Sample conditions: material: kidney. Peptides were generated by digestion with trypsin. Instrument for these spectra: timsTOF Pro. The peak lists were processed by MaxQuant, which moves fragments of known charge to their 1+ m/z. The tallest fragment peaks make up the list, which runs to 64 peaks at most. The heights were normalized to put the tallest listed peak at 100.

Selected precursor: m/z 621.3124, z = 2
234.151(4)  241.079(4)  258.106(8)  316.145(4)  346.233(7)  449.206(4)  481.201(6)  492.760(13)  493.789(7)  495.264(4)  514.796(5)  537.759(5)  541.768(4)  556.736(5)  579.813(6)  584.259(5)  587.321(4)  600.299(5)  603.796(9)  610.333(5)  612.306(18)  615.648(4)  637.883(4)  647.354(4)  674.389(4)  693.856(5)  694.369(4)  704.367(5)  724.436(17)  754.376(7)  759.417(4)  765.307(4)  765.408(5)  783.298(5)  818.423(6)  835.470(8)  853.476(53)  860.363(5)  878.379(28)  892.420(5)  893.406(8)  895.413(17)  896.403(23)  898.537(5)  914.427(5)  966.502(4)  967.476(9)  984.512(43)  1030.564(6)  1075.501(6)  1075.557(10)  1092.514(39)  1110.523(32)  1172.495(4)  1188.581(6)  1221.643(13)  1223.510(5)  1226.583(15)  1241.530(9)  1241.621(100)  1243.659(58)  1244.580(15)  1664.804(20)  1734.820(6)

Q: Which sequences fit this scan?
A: EQMEQHLK(+86.04)L
ID confidence: 90%

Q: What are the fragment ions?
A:
m/z 1241.621: prec+
m/z 853.476: y6+
m/z 984.512: y7+
m/z 1092.514: b8-H2O+
m/z 1110.523: b8+
m/z 878.379: b7-H2O+
m/z 896.403: b7+
m/z 612.306: prec-H2O++
m/z 724.436: y5+
m/z 492.760: y7++
m/z 967.476: y7-NH3+
m/z 258.106: b2+
m/z 835.470: y6-H2O+
m/z 346.233: y2+
m/z 783.298: b6+
m/z 765.307: b6-H2O+
m/z 966.502: y7-H2O+
m/z 241.079: b2-NH3+

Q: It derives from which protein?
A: Medium-chain acyl-CoA ligase ACSF2, mitochondrial (Acsf2, Q8VCW8), residues 607 to 615.

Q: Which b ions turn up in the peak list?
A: b2, b6, b7 and b8.